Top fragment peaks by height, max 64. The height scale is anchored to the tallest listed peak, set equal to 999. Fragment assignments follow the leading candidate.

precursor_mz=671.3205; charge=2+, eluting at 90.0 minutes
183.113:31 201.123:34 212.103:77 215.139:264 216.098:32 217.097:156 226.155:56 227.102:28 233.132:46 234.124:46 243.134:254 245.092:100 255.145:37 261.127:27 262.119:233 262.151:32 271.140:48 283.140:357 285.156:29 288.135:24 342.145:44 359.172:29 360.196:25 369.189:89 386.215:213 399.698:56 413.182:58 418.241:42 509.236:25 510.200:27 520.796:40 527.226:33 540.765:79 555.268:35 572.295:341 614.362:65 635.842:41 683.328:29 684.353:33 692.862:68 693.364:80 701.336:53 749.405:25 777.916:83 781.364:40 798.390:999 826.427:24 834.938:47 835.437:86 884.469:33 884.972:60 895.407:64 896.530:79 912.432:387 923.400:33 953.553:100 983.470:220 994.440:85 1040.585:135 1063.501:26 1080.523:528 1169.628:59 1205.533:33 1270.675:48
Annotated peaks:
386.215,y3
572.295,y4
701.336,y5
798.390,y6
399.698,y6++
912.432,y7
983.470,y8
1080.523,y9
540.765,y9++
262.119,b2
359.172,b3
369.189,y3-NH3
555.268,y4-NH3
683.328,y5-H2O
781.364,y6-NH3
895.407,y7-NH3
1063.501,y9-NH3
245.092,b2-NH3
342.145,b3-NH3
413.182,b4-NH3
527.226,b5-NH3
234.124,a2
212.103,internal-NP
227.102,internal-PE
283.140,internal-NPA
509.236,internal-PANPE
Suggested sequence: FNPANPEWPNR - very strong
Elemental formula: C61H84N18O17
Calculated monoisotopic mass: 1340.6262 Da
Error: +0.2 ppm
Matched intensity: 63%
Backbone bonds with an ion: 7 of 10
Source protein: Transketolase (tkt, Q8KBB9)
Protein's organism: Chlorobaculum tepidum
Measured neutral mass: 1340.626 Da
Another precursor seems to contribute: IEVNGLNTESGPKGPVGVSR/3 at m/z 670.69, with b2 243.134, y2 262.151, y4 418.241, y6 614.362, y9 896.530, y10 953.553, y11 1040.585, y12 1169.628, y13 1270.675

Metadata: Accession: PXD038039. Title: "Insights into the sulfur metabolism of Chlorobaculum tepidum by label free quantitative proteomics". In terms of species, the sample is from Chlorobaculum tepidum TLS. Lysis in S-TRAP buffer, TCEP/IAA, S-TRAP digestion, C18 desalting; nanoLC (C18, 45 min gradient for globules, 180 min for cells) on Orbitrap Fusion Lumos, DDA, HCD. Sample conditions: material: whole cell lysate; time: 40 hours post incubation. Peptides were produced with trypsin as the protease. Fragmentation was carried out by HCD.